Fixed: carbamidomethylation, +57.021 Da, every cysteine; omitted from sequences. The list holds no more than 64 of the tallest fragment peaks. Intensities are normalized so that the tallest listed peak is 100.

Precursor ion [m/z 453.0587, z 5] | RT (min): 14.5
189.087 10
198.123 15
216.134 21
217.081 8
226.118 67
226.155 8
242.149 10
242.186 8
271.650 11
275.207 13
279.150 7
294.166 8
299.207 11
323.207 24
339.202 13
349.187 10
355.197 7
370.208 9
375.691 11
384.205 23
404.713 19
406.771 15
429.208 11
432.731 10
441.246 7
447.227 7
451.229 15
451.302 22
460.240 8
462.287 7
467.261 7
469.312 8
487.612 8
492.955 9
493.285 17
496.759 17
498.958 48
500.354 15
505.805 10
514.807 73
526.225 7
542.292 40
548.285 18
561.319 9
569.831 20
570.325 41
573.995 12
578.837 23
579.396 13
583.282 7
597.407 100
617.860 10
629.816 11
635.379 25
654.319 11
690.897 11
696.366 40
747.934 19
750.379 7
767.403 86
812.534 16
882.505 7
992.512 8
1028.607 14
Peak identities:
  275.207 y2 +KK
  500.354 y4 +PK
  597.407 y5 +P
  812.534 y7 +SK
  406.771 y7^2
  1028.607 y9 +SE
  514.807 y9^2
  578.837 y10^2 +Q
  635.379 y11^2 +L
  747.934 y13^2 +PQ
  498.958 y13^3
  573.995 y16^3 +PGA
  242.186 b2 +LK
  299.207 b3 +G
  542.292 b5 +QD
  271.650 b5^2
  696.366 b7 +PG
  767.403 b8 +A
  384.205 b8^2
  432.731 b9^2 +P
  992.512 b10 +Q
  496.759 b10^2
  462.287 y8-H2O^2
  505.805 y9-H2O^2
  569.831 y10-H2O^2
  570.325 y10-NH3^2
  690.897 y12-NH3^2
  750.379 b8-NH3
  375.691 b8-NH3^2
  189.087 int(SE-CO)
  198.123 int(PQ-CO)
  216.134 int(SK)
  217.081 int(SE)
  226.118 int(PQ)
  226.155 int(KP)
  242.149 int(QL)
  323.207 int(KPP)
  339.202 int(PQL)
  370.208 int(QLQ)
  429.208 int(KGQD)
  451.229 int(PGAPQ)
  451.302 int(KPPK)
  467.261 int(PQLQ)
Sequence: LKGQDPGAPQLQSESKPPKKK, 99%
Calculated mass: 2260.2539 Da
Precursor mass error: +1.4 ppm
Intensity explained: 82%
Measured neutral mass: 2260.257 Da
Order not shown by the fragments: L1-K2, Q4-D5, P6-G7, S13-E14, S15-K16, P18-K19

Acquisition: The sample under study is from Homo sapiens. Conditions of this sample: strain: HEK293T; material: cells. Protein cleavage by trypsin. MS/MS fragmentation: HCD.